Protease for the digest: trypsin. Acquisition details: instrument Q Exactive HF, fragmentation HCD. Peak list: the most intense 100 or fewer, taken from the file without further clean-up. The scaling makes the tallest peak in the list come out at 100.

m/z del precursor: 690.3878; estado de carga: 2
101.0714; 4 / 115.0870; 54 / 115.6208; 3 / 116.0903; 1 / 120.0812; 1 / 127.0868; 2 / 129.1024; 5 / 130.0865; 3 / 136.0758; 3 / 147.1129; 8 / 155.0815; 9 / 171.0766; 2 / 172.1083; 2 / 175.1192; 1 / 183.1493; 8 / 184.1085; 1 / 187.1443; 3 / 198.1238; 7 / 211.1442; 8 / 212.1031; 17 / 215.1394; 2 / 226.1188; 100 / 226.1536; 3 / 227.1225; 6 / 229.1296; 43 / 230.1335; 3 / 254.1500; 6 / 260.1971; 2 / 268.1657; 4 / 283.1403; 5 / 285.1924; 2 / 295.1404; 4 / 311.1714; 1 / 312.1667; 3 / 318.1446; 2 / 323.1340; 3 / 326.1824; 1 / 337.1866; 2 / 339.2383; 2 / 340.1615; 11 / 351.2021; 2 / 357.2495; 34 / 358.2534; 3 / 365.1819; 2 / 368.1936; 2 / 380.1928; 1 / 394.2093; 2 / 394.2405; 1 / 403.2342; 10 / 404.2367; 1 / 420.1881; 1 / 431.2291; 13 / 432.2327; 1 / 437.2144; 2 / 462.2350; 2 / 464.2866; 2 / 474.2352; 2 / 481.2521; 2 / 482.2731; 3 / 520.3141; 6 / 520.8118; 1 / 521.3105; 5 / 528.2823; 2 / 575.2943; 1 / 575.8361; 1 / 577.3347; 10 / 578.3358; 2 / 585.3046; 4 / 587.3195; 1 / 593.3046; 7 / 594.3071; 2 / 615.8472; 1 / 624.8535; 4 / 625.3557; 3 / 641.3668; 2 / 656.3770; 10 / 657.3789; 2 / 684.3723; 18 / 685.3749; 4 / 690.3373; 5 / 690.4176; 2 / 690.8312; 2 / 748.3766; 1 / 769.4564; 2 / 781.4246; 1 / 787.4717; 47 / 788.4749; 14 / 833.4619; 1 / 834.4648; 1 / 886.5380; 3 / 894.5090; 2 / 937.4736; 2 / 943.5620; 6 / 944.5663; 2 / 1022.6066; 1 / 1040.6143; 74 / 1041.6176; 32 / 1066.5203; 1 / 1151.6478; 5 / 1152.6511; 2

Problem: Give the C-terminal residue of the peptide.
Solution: Lysine, symbol K.

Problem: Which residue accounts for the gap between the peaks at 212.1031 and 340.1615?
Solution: Observed difference: 128.0584. Matching residue: glutamine (Q). Residue mass: 128.0586.

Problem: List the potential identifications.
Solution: GGPQPGVPLGYPIK, probability 0.99

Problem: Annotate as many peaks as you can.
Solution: 147.11 -> y1; 260.20 -> y2; 357.25 -> y3; 520.31 -> y4; 577.33 -> y5; 787.47 -> y7; 394.24 -> y7^2+; 886.54 -> y8; 943.56 -> y9; 1040.61 -> y10; 212.10 -> b3; 340.16 -> b4; 437.21 -> b5; 593.30 -> b7; 129.10 -> y1-H2O; 130.09 -> y1-NH3; 339.24 -> y3-H2O; 1151.65 -> y11-NH3; 624.85 -> y12-NH3^2+; 323.13 -> b4-NH3; 420.19 -> b5-NH3; 575.29 -> b7-H2O; 184.11 -> a3; 312.17 -> a4; 254.15 -> int(PGV); 268.17 -> int(PLG); 283.14 -> int(GPQ); 318.14 -> int(GYP); 351.20 -> int(PGVP); 380.19 -> int(GPQP); 431.23 -> int(PLGY); 464.29 -> int(PGVPL); 521.31 -> int(PGVPLG); 528.28 -> int(PLGYP); 641.37 -> int(PLGYPI); 101.07 -> Q immonium; 136.08 -> Y immonium; 358.25 -> y3 13C; 432.23 -> int(PLGY) 13C; 578.34 -> y5 13C; 594.31 -> b7 13C; 625.36 -> y12-NH3^2+ 13C; 788.47 -> y7 13C; 944.57 -> y9 13C; 1041.62 -> y10 13C; 1152.65 -> y11-NH3 13C

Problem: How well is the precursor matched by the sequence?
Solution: theoretical_mz=690.3877; error=+0.1 ppm.

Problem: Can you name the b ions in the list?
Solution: b3, b4, b5 and b7.

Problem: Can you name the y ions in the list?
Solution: y1, y2, y3, y4, y5, y7, y8, y9 and y10.